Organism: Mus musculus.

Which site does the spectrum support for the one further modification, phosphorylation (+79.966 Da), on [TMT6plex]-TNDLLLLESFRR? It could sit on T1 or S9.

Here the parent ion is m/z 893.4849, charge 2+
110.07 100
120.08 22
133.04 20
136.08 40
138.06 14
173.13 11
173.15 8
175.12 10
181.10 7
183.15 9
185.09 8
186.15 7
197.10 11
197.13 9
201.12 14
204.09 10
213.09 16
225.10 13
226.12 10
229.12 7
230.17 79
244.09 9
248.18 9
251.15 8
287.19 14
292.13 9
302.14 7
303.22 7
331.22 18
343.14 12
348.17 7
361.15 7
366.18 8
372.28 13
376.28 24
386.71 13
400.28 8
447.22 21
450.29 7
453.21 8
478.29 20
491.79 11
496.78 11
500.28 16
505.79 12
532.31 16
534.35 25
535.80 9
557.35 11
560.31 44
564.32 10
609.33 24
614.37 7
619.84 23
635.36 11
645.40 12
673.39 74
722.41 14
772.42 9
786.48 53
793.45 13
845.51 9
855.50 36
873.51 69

The modification resides on S9; written in full, [TMT6plex]-TNDLLLLES[Phospho]FRR. b3 at 560.31, b4 at 673.39 and b5 at 786.48 can be explained by S9 but not by T1.

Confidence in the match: fairly high
Assignments: immonium F 120.08; y1 175.12; cleaved tag 230.17; a1 303.22; b1 331.22; y3 478.29; a3 532.31; b3 560.31; b4 673.39; b5 786.48